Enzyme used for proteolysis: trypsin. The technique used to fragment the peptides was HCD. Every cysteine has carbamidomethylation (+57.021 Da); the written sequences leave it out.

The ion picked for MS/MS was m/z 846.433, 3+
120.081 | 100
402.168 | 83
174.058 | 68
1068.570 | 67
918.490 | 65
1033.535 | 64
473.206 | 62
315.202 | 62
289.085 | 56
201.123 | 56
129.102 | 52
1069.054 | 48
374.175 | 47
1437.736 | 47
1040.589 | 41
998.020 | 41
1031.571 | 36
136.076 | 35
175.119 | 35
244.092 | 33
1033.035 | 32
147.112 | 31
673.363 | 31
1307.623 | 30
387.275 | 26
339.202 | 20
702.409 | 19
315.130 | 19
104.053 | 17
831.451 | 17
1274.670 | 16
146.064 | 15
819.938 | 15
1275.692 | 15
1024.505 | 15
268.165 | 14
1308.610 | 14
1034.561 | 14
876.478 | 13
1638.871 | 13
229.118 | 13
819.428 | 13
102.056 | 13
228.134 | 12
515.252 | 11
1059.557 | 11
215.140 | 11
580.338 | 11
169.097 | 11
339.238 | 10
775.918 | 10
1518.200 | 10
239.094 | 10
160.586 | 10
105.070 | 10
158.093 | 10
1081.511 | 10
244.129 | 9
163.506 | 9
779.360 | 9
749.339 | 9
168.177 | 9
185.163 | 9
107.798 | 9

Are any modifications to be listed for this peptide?
Yes, it is modified: acetylation on the N-terminus.

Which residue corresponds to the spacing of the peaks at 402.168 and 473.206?
The gap amounts to 71.038; the matching residue is alanine (A) at residue mass 71.037.

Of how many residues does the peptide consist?
22 residues in total.

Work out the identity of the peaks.
y1: 175.119
y3: 387.275
y6: 702.409
y7: 831.451
y8: 918.490
y9: 1031.571
y10++: 580.338
y11: 1274.670
y12: 1437.736
y13++: 775.918
y14++: 819.428
y18++: 1033.035
y19++: 1068.570
b1: 174.058
b2: 289.085
b3: 402.168
b4: 473.206
y1-NH3: 158.093
y19-H2O++: 1059.557
a1: 146.064
a3: 374.175
int(IS): 201.123
int(DL): 229.118
int(NE): 244.092
int(DK): 244.129
int(ANE): 315.130
imm. E: 102.056
imm. M: 104.053
imm. Y: 136.076
y18++ iso1: 1033.535

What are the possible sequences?
[Acetyl]-MDLAANEISIYDKLSETVDLVR [0.99]